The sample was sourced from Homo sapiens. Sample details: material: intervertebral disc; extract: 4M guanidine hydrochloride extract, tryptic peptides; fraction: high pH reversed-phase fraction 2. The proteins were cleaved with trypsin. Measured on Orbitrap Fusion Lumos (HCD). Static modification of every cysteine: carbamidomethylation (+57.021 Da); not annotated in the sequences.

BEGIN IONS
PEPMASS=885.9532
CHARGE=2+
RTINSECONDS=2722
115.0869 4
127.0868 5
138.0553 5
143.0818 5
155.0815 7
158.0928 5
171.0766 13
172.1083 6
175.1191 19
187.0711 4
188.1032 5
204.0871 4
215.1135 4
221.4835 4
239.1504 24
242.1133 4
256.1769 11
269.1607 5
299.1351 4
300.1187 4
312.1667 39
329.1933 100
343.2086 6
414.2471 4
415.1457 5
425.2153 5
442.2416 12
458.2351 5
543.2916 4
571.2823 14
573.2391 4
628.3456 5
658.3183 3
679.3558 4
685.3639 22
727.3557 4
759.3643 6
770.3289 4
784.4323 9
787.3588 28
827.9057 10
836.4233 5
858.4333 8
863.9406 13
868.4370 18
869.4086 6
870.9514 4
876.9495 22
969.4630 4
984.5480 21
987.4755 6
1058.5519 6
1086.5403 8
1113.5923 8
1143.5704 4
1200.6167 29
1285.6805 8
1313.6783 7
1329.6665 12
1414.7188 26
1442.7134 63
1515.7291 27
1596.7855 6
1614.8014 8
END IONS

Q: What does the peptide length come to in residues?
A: 17 residues in total.

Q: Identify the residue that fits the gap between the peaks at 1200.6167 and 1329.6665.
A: Observed 129.0498, residue mass 129.0426, matched to glutamate (E).

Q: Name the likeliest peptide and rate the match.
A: VRGEESEVTVGGLEPGR - 99%

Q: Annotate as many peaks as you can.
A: {"y1": 175.12, "y3": 329.19, "y4": 458.24, "y6": 628.35, "y7": 685.36, "y8": 784.43, "y10": 984.55, "y11": 1113.59, "y12": 1200.62, "y13": 1329.67, "y15": 1515.73, "y16++": 836.42, "b2": 256.18, "b4": 442.24, "b5": 571.28, "b6": 658.32, "b7": 787.36, "b9": 987.48, "b10": 1086.54, "b11": 1143.57, "b13": 1313.68, "b14": 1442.71, "b16": 1596.79, "y1-NH3": 158.09, "y2-NH3": 215.11, "y3-NH3": 312.17, "y16-NH3++": 827.91, "b2-NH3": 239.15, "b4-NH3": 425.22, "b7-NH3": 770.33, "b8-NH3": 869.41, "b9-H2O": 969.46, "a4": 414.25, "a5": 543.29, "a7": 759.36, "a10": 1058.55, "a13": 1285.68, "a14": 1414.72, "prec-H2O++": 876.95, "internal PG-CO": 127.09, "internal PG": 155.08, "internal GE": 187.07}

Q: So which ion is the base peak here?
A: The identity of the m/z 329.1933 peak is y3: the last 3 residues (PGR), charge 1+.

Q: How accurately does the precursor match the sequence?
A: The error is +0.6 ppm, given a calculated m/z of 885.9527.

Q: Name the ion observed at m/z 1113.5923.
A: m/z 1113.5923 is labelled y11, which refers to the last 11 residues (EVTVGGLEPGR), charge 1+.